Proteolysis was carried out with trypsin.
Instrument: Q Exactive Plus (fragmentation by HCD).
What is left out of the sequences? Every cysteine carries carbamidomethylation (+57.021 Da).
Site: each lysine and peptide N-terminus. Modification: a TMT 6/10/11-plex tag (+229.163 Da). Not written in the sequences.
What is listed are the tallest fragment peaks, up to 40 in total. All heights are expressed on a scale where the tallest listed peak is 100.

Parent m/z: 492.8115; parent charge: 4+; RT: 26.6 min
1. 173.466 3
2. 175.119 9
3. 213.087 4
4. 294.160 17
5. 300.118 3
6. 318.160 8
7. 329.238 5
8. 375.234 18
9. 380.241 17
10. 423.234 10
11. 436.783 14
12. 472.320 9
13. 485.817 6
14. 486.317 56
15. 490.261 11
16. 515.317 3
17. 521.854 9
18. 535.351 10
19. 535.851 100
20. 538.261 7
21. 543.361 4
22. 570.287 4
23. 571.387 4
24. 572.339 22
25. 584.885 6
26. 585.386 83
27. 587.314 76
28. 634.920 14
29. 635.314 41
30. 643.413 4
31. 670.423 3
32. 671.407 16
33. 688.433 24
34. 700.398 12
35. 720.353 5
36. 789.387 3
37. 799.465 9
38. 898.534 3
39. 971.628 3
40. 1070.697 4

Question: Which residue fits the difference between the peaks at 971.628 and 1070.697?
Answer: Here the gap is 99.069, a match for valine (V) with its residue mass of 99.068.

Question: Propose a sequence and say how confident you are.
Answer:
* KGDIVVVVLPDSIR	confident

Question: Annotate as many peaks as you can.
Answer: 175.119 -> y1; 213.087 -> PD internal; 294.160 -> y5(2+); 300.118 -> PDS internal; 375.234 -> y3; 380.241 -> b3(2+); 436.783 -> b4(2+); 486.317 -> b5(2+); 490.261 -> y4; 535.851 -> b6(2+); 570.287 -> y5-NH3; 585.386 -> b7(2+); 587.314 -> y5; 634.920 -> b8(2+); 700.398 -> y6; 799.465 -> y7; 898.534 -> y8; 971.628 -> b5; 1070.697 -> b6

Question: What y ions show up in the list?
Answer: y1, y3, y4, y5, y6, y7 and y8.

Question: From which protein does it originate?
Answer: Cystathionine beta-synthase (CTHT_0022050, G0S402, Chaetomium thermophilum), residues 314 to 327.

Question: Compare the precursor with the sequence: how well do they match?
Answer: A theoretical m/z of 492.8119 puts the error at -0.8 ppm.